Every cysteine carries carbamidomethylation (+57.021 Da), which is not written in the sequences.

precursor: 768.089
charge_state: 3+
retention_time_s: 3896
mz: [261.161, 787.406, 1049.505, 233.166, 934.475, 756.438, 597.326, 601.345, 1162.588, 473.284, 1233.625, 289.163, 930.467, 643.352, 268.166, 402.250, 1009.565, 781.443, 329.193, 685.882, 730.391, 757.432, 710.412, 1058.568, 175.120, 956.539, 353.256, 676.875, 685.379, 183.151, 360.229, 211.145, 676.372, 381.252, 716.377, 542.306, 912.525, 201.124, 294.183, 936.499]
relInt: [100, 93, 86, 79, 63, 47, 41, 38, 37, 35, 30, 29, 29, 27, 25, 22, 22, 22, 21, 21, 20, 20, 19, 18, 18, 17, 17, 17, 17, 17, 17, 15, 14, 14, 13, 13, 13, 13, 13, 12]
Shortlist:
1) FLVPLGITN[+0.9840]IAIDFGEQALNR, probability 90%
Formula: C106H168N26O31; Explained intensity: 67%; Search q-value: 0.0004; Protein match: Mineralization regulator ANKH (ANKH, Q9HCJ1); Position in protein: 16-36; Organism: Homo sapiens
Assignments: y1 = 175.12; y2 = 289.16; y3 = 402.25; y4 = 473.28; y5 = 601.35; y6 = 730.39; y7 = 787.41; y8 = 934.48; y9 = 1049.51; y10 = 1162.59; y11 = 1233.63; b2 = 261.16; b3 = 360.23; b9 = 956.54; a2 = 233.17; internal PL-CO = 183.15; internal PL = 211.15; internal PLG = 268.17; internal PLGI = 381.25; internal PLGITN[+0.9840] = 597.33

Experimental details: The origin of the sample is Homo sapiens. Sample conditions: material: lens fiber cells; extract: urea-insoluble fraction; lens region: outer nucleus. For digestion, trypsin was used. Acquired on Q Exactive with HCD.